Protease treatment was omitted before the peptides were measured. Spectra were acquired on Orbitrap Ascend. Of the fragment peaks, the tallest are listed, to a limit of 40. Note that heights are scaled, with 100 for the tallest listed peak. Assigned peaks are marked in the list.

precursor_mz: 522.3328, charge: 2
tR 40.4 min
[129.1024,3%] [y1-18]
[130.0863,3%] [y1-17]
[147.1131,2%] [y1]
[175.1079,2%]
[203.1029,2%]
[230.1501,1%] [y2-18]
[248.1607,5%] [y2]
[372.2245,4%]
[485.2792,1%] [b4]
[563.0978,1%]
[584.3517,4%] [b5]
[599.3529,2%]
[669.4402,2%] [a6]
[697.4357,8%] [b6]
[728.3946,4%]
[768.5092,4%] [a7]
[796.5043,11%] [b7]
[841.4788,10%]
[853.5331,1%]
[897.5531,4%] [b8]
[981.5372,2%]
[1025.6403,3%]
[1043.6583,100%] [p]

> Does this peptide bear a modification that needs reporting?
No, none to report.

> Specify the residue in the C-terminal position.
Lysine, i.e. K.

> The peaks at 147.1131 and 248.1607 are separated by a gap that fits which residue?
The match is threonine (T): gap 101.0476, residue mass 101.0477.

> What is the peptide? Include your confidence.
RSQLVLVTK [0.99]